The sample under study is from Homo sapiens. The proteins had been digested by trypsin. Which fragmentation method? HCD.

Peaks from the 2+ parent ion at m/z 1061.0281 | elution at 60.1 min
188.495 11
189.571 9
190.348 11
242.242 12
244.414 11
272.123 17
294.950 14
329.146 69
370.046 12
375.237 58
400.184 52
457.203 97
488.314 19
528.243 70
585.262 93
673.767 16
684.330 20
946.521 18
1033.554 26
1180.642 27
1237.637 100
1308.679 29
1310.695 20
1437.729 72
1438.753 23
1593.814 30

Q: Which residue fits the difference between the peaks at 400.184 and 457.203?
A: Spacing 57.019 -> glycine (G), residue mass 57.021.

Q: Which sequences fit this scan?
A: [+42.0106]-SAAGAGAGVEAGFSSEELLSLR 99%

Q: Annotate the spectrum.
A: {"b3+": 272.12, "b4+": 329.15, "y3+": 375.24, "b5+": 400.18, "b6+": 457.20, "y4+": 488.31, "b7+": 528.24, "b8+": 585.26, "b9+": 684.33, "y8+": 946.52, "y9+": 1033.55, "y11+": 1237.64, "y12+": 1308.68, "y13+": 1437.73, "y15+": 1593.81}

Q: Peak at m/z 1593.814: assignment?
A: m/z 1593.814 corresponds to y15+, i.e. the last 15 residues (GVEAGFSSEELLSLR), charge 1+.

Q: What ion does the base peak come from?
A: m/z 1237.637 is labelled y11+, which refers to the last 11 residues (GFSSEELLSLR), charge 1+.

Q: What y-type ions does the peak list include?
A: y3, y4, y8, y9, y11, y12, y13 and y15.

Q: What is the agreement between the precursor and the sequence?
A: theoretical_mz=1061.0266; error=+1.4 ppm.